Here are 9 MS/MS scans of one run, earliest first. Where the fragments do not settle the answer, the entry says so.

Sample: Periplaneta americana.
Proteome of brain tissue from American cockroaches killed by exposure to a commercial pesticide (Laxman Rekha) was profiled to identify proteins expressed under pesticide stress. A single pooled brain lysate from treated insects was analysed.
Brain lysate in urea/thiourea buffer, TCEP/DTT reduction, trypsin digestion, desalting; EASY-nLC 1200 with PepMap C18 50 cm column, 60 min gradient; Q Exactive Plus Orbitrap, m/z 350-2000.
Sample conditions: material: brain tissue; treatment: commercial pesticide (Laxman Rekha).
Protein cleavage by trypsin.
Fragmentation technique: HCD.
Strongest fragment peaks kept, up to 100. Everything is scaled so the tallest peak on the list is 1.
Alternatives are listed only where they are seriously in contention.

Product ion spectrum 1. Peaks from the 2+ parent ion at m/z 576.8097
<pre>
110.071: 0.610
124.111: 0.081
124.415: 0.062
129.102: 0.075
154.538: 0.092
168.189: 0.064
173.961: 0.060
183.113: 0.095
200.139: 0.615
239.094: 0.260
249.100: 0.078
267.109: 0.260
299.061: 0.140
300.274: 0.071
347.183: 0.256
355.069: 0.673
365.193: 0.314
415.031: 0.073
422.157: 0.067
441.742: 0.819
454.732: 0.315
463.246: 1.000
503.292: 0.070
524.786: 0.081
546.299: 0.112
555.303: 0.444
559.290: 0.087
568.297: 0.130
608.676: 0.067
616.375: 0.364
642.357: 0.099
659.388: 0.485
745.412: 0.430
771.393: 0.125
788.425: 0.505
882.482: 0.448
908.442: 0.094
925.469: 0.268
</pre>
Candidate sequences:
1) NIHEIEK(carb)AR 0.80
Peak labels:
110.071: immonium H
200.139: a2
249.100: internal-HE-H2O
267.109: internal-HE
347.183: b3-H2O
365.193: b3
454.732: y7-NH3^2+
463.246: y7^2+
546.299: y4
568.297: precursor-NH3^2+
642.357: y5-NH3
659.388: y5
771.393: y6-NH3
788.425: y6

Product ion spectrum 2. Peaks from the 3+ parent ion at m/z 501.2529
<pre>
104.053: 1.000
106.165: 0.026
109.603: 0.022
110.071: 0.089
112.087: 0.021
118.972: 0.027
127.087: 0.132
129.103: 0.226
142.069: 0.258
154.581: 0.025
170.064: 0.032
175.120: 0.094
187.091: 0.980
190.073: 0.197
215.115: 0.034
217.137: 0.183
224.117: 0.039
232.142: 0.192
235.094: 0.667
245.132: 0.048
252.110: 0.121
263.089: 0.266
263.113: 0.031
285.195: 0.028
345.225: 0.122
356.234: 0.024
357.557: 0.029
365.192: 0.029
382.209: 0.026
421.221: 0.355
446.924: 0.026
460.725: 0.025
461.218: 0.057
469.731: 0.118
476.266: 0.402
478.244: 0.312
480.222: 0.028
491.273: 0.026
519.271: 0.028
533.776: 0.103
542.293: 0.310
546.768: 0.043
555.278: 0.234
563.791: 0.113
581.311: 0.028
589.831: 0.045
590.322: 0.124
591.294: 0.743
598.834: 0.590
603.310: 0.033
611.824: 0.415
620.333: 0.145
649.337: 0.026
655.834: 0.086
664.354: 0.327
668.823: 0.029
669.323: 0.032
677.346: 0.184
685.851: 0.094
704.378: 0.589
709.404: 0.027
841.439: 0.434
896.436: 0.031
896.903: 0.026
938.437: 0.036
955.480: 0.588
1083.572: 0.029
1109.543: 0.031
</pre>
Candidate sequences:
1) MMLK(carb)NHLDMIGR 0.90
Monoisotopic mass: 1500.7363 Da; Precursor mass error: +0.3 ppm; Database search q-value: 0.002; Protein's organism: Periplaneta americana
Peak labels:
104.053: immonium M
110.071: immonium H
112.087: immonium R-NH3
175.120: y1
215.115: y2-NH3
217.137: internal-ML-CO
224.117: internal-NH-CO
232.142: y2
235.094: a2
245.132: internal-ML
252.110: internal-NH
263.089: b2
285.195: internal-LK(carb)
345.225: y3
365.192: internal-NHL
421.221: y7^2+
469.731: y8-NH3^2+
476.266: y4
478.244: y8^2+
480.222: internal-NHLD
555.278: y9-NH3^2+
563.791: y9^2+
591.294: y5
611.824: y10-NH3^2+
620.333: y10^2+
677.346: y11-NH3^2+
685.851: y11^2+
704.378: y6
841.439: y7
955.480: y8

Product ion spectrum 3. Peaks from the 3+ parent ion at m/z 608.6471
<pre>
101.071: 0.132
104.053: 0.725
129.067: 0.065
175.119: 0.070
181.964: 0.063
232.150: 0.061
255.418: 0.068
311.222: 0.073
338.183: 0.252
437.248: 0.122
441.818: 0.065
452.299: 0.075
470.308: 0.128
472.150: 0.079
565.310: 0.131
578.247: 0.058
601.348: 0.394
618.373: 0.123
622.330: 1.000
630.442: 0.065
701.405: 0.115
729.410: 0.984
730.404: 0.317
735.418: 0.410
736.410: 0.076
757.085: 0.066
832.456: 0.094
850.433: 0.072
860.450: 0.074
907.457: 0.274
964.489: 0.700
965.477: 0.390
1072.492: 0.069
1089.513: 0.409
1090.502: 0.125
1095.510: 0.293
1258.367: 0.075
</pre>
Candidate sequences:
1) RIISMQMGGDLGQVYR 0.99
Monoisotopic mass: 1822.9182 Da; Precursor mass error: +0.7 ppm; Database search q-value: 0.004
Peak labels:
101.071: immonium Q
104.053: immonium M
175.119: y1
338.183: y2
437.248: y3
452.299: b4-H2O
470.308: b4
565.310: y4
601.348: b5
622.330: y5
729.410: b6
735.418: y6
832.456: a7
850.433: y7
860.450: b7
907.457: y8
964.489: y9
1072.492: b10-NH3
1089.513: b10
1095.510: y10

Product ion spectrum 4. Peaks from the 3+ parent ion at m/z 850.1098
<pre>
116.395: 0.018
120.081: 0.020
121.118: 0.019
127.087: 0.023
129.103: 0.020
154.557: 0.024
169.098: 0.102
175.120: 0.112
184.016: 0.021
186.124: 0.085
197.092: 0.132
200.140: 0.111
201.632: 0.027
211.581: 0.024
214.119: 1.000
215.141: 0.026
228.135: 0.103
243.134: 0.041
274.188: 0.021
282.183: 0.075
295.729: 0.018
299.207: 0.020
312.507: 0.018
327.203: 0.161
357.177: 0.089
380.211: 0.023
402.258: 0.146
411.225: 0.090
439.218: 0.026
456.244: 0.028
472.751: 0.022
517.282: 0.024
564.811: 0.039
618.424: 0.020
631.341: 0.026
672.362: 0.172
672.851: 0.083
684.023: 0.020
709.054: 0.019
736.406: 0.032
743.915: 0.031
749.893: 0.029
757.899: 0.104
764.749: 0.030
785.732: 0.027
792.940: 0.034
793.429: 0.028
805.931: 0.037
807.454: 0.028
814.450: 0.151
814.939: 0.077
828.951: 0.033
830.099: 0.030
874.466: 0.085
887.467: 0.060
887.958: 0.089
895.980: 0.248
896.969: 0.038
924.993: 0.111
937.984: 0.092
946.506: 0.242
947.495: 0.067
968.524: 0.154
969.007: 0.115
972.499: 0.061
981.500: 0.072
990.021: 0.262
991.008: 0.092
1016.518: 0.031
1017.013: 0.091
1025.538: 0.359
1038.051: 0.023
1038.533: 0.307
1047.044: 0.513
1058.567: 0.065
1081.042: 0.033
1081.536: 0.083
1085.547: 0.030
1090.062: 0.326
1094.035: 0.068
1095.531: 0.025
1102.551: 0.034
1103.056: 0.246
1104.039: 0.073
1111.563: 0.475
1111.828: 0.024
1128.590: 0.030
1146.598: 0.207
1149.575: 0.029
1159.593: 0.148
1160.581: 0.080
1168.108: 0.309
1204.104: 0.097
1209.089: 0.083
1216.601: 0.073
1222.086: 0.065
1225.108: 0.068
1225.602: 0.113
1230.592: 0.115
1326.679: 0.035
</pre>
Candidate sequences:
1) VNLENSTYLK(carb)SQLAGQLEDARR 0.90
Monoisotopic mass: 2547.3041 Da; Precursor mass error: +1.3 ppm; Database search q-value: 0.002; Protein's organism: Periplaneta americana
Peak labels:
175.120: y1
186.124: a2
197.092: b2-NH3
200.140: internal-NL-CO
201.632: y3^2+
214.119: b2
215.141: internal-LE-CO
228.135: internal-NL
243.134: internal-LE
299.207: a3
327.203: b3
357.177: internal-NLE
380.211: y6^2+
402.258: y3
439.218: b4-NH3
456.244: b4
472.751: y8^2+
517.282: y4
564.811: y10^2+
672.362: y12^2+
757.899: y13^2+
805.931: y14-NH3^2+
814.450: y14^2+
887.467: y7
895.980: y15^2+
937.984: y16-NH3^2+
946.506: y16^2+
981.500: y17-NH3^2+
990.021: y17^2+
1016.518: b18^2+
1038.533: y18-NH3^2+
1047.044: y18^2+
1102.551: y19-H2O^2+
1103.056: y19-NH3^2+
1111.563: y19^2+
1159.593: y20-NH3^2+
1168.108: y20^2+
1216.601: y21-NH3^2+
1326.679: y12-NH3

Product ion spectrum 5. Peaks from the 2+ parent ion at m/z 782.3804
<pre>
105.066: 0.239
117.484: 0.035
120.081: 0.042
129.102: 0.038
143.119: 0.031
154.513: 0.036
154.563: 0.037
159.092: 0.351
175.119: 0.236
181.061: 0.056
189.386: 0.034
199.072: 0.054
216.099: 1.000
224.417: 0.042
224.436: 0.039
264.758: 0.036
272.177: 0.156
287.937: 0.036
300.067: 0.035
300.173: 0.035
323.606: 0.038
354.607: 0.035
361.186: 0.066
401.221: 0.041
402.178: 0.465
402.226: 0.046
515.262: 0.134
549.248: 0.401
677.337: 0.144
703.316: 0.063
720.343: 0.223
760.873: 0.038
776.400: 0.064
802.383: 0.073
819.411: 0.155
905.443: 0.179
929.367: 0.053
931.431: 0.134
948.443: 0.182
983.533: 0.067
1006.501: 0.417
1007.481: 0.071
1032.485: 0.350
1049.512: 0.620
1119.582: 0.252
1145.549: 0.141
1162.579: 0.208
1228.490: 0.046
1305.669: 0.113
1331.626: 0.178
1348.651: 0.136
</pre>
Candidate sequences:
1) SQWLTEVK(carb)GMADR 0.90
Monoisotopic mass: 1562.7511 Da; Precursor mass error: -3.1 ppm; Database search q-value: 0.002; Protein's organism: Periplaneta americana
Peak labels:
159.092: immonium W
175.119: y1
199.072: b2-NH3
216.099: b2
272.177: internal-WL-CO
300.173: internal-WL
361.186: y3
401.221: internal-WLT
402.178: b3
515.262: b4
549.248: y5
703.316: y6-NH3
720.343: y6
802.383: y7-NH3
819.411: y7
931.431: y8-NH3
948.443: y8
1032.485: y9-NH3
1049.512: y9
1145.549: y10-NH3
1162.579: y10
1331.626: y11-NH3
1348.651: y11

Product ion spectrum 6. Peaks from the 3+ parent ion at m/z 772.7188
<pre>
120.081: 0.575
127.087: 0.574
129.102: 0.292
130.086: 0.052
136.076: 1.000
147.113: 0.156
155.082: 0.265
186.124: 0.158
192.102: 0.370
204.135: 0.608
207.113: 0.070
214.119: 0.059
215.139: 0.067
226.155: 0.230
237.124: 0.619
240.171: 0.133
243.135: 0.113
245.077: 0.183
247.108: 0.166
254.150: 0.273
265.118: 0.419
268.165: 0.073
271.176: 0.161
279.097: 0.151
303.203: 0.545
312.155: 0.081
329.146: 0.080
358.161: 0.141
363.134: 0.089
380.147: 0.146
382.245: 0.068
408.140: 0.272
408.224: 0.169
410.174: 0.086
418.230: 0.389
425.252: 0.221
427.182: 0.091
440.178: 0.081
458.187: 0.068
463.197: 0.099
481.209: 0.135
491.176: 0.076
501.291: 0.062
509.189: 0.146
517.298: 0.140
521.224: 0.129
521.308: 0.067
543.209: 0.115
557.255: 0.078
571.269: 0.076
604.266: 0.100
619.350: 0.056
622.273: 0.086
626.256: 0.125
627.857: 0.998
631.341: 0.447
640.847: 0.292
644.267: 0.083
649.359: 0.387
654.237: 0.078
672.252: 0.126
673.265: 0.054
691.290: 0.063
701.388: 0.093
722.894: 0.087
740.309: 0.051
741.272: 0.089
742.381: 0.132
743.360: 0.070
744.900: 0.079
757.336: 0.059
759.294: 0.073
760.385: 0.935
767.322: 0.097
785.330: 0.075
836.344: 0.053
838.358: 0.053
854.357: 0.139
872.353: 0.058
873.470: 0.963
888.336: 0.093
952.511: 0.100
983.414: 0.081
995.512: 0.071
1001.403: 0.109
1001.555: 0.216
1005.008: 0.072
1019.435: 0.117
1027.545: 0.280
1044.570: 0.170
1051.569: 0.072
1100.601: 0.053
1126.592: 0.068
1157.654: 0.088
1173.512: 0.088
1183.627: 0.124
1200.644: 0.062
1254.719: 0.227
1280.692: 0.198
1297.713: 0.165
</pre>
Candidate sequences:
1) YTYDELSFPGVK(carb)IENVDVGK 0.90
Monoisotopic mass: 2315.1321 Da; Precursor mass error: +1.0 ppm; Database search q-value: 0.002
Peak labels:
120.081: immonium F
127.087: internal-PG-CO
129.102: y1-H2O
130.086: y1-NH3
136.076: immonium Y
147.113: y1
155.082: internal-PG
186.124: y2-H2O
204.135: y2
214.119: internal-NV
215.139: internal-EL-CO
237.124: a2
243.135: internal-EL
245.077: internal-DE
247.108: b2-H2O
254.150: internal-PGV
265.118: b2
271.176: internal-VK(carb)
279.097: internal-YD
303.203: y3
329.146: internal-NVD
358.161: internal-DEL
380.147: internal-TYD
408.140: internal-YDE
410.174: b3-H2O
418.230: y4
425.252: internal-PGVK(carb)
458.187: internal-ENVD
509.189: internal-TYDE
517.298: y5
521.224: internal-YDEL
543.209: b4
631.341: y6
640.847: y12-NH3^2+
649.359: y12^2+
654.237: b5-H2O
672.252: b5
722.894: y13^2+
742.381: y7-H2O
743.360: y7-NH3
757.336: a6
760.385: y7
767.322: b6-H2O
785.330: b6
854.357: b7-H2O
873.470: y8
1019.435: b8
1027.545: y9-NH3
1044.570: y9
1173.512: b10
1183.627: y11-NH3
1280.692: y12-NH3
1297.713: y12

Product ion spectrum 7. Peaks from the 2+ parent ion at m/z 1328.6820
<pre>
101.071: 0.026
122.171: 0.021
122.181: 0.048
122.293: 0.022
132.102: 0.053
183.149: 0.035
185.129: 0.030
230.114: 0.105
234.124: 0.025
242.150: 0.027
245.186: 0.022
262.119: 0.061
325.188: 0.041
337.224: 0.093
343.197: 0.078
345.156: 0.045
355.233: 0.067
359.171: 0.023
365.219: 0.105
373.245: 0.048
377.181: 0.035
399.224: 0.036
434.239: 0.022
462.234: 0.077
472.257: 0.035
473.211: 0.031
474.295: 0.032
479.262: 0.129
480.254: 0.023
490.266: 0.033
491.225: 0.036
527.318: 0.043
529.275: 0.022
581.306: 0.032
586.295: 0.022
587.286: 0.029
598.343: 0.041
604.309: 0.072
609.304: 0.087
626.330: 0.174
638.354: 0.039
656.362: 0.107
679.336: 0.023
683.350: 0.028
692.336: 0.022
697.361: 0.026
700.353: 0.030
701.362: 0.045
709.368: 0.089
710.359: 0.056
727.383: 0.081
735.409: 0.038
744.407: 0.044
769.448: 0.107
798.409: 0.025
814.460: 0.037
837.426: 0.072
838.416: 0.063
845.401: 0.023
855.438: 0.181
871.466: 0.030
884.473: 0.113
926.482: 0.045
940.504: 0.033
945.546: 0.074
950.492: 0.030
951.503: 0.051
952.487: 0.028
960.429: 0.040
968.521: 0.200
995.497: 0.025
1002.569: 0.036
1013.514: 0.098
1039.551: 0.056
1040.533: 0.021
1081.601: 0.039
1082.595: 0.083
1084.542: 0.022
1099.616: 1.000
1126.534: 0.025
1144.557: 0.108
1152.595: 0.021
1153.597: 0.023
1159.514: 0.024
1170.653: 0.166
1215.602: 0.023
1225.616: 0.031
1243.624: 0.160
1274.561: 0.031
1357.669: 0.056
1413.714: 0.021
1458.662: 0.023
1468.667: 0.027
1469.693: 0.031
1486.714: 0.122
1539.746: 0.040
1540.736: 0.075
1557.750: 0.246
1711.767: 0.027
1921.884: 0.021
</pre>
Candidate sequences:
1) LAVDKELDEMVNEAPGPINFTQLL 0.99
Monoisotopic mass: 2655.3466 Da; Precursor mass error: +1.1 ppm; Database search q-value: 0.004
Peak labels:
101.071: immonium Q
132.102: y1
185.129: b2
230.114: internal-TQ
234.124: internal-NF-CO
242.150: internal-QL
245.186: y2
262.119: internal-NF
325.188: internal-PIN
343.197: internal-VDK
355.233: y3-H2O
359.171: internal-FTQ-H2O
365.219: internal-PGPI
373.245: y3
377.181: internal-FTQ
399.224: b4
472.257: internal-PINF
474.295: y4
479.262: internal-PGPIN
490.266: internal-FTQL
491.225: internal-NFTQ
527.318: b5
626.330: internal-PGPINF
638.354: b6-H2O
656.362: b6
679.336: b12^2+
701.362: internal-PINFTQ
735.409: y6
769.448: b7
884.473: b8
945.546: y8
952.487: b18-H2O^2+
995.497: b9-H2O
1002.569: y9
1013.514: b9
1081.601: y10-H2O
1082.595: y10-NH3
1099.616: y10
1126.534: b10-H2O
1144.557: b10
1170.653: y11
1225.616: b11-H2O
1243.624: b11
1357.669: b12
1469.693: b13-NH3
1486.714: b13
1539.746: b14-H2O
1540.736: b14-NH3
1557.750: b14

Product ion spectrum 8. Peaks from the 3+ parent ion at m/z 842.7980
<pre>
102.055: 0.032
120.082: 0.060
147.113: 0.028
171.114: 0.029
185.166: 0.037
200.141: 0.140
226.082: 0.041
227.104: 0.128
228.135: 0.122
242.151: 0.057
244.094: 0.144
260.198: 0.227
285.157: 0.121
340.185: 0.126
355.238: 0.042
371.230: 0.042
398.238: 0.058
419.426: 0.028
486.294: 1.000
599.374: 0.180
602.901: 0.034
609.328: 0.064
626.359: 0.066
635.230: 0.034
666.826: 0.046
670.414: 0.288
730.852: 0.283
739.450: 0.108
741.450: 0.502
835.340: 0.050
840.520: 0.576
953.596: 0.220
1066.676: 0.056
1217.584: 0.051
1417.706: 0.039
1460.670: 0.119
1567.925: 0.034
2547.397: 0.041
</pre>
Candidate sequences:
1) NLGLGK(carb)LSDFENELLVAAIPELK 0.90
Monoisotopic mass: 2525.3741 Da; Precursor mass error: -0.8 ppm; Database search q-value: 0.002; Protein's organism: Periplaneta americana
Peak labels:
102.055: immonium E
120.082: immonium F
147.113: y1
171.114: internal-LG
200.141: a2
226.082: internal-EN-H2O
227.104: internal-PE
228.135: b2
242.151: internal-VAA
244.094: internal-EN
260.198: y2
285.157: b3
340.185: internal-IPE
371.230: y7^2+
398.238: b4
486.294: y4
599.374: y5
609.328: b6-NH3
626.359: b6
670.414: y6
730.852: b13^2+
739.450: b7
741.450: y7
840.520: y8
953.596: y9
1066.676: y10

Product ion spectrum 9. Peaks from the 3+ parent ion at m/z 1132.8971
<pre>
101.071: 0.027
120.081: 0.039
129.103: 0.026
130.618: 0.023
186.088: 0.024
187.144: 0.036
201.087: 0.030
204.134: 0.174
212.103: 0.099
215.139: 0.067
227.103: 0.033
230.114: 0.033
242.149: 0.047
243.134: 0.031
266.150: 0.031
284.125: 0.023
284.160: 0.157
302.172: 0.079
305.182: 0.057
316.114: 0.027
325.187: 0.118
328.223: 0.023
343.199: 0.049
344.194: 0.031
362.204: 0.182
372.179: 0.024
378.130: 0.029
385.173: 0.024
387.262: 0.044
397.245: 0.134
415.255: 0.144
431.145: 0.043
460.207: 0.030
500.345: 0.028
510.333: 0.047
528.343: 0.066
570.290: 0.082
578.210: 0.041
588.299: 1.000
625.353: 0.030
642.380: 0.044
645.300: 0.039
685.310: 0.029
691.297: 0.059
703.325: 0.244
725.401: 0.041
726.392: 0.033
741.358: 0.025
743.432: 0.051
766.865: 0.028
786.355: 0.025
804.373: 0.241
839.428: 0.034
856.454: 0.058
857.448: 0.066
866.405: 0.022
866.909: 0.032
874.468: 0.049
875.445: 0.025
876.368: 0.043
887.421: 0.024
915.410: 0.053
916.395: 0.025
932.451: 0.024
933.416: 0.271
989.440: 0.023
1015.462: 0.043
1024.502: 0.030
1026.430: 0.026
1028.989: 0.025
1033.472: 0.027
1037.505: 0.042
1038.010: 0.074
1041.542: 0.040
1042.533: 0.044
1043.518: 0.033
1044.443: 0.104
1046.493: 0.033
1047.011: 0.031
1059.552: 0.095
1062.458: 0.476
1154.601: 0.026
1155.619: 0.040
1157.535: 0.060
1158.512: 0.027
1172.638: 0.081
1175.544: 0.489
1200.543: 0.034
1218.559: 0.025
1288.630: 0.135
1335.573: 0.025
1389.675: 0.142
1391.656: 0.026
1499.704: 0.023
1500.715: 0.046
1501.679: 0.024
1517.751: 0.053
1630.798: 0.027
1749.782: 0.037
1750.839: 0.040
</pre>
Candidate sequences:
1) ISTILNTM(ox)GQLFDDAELQTLIEETDPEGTGK picked at isotope +1 0.85
Monoisotopic mass: 3394.6338 Da; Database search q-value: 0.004; Protein's organism: Periplaneta americana
Peak labels:
101.071: immonium Q
120.081: immonium F
129.103: y1-H2O
186.088: internal-GQ
187.144: internal-TI-CO
201.087: internal-AE
204.134: y2
212.103: internal-QT-H2O
215.139: internal-TI
227.103: internal-PE
230.114: internal-QT
242.149: internal-QL
243.134: internal-EL
284.125: internal-PEG
284.160: b3-H2O
302.172: b3
305.182: y3
316.114: internal-DAE
325.187: internal-LQT-H2O
328.223: internal-TIL
343.199: internal-LQT
344.194: y4-H2O
362.204: y4
372.179: internal-IEE
378.130: internal-FDD
385.173: internal-PEGT
387.262: a4
397.245: b4-H2O
415.255: b4
500.345: a5
510.333: b5-H2O
528.343: b5
570.290: y6-H2O
588.299: y6
625.353: b6-NH3
642.380: b6
685.310: y7-H2O
703.325: y7
743.432: b7
804.373: y8
915.410: y9-H2O
916.395: y9-NH3
933.416: y9
1044.443: y10-H2O
1062.458: y10
1157.535: y11-H2O
1158.512: y11-NH3
1175.544: y11
1288.630: y12
1389.675: y13
1500.715: y14-NH3